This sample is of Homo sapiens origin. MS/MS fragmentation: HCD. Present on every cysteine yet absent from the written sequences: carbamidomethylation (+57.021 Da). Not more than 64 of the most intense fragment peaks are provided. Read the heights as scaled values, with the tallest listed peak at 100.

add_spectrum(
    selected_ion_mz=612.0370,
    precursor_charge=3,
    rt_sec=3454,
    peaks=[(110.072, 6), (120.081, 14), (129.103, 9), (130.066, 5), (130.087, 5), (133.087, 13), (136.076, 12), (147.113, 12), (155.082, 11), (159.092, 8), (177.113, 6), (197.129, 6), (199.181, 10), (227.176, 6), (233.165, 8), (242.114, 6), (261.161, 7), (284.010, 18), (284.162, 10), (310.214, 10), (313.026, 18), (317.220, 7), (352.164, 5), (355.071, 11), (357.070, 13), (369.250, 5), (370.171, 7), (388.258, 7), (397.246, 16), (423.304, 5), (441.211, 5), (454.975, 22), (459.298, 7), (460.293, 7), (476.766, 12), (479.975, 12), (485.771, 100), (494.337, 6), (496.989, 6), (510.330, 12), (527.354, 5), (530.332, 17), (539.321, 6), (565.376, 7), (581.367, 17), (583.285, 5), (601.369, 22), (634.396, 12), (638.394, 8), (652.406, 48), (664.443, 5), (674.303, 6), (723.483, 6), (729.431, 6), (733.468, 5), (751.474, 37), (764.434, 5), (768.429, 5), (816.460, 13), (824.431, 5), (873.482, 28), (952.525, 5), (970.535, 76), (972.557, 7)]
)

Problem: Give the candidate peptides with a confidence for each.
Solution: SPVLIAAVIPGSQAAAAGLK (confidence 99%)

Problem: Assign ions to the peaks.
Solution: 129.10 = y1-H2O, 130.09 = y1-NH3, 147.11 = y1, 155.08 = internal-PG, 197.13 = internal-PV, 199.18 = internal-LI-CO, 227.18 = internal-LI, 242.11 = internal-PGS, 284.16 = b3, 310.21 = internal-PVL, 317.22 = y3, 369.25 = a4, 370.17 = internal-PGSQ, 388.26 = y4, 397.25 = b4, 441.21 = internal-PGSQA, 459.30 = y5, 476.77 = y11-H2O(2+), 485.77 = y11(2+), 494.34 = internal-PVLIA, 510.33 = b5, 530.33 = y6, 565.38 = internal-PVLIAA, 581.37 = b6, 601.37 = y7, 634.40 = b7-H2O, 652.41 = b7, 723.48 = a8, 729.43 = y8, 733.47 = b8-H2O, 751.47 = b8, 816.46 = y9, 873.48 = y10, 952.53 = y11-H2O, 970.54 = y11

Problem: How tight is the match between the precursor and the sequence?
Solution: The calculated m/z equals 612.0314; accordingly, the error equals +9.1 ppm.

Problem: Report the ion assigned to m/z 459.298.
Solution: The peak at m/z 459.298 is assigned to y5, which represents the last 5 residues (AAGLK), charge 1+.

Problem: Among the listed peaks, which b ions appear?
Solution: b3, b4, b5, b6, b7 and b8.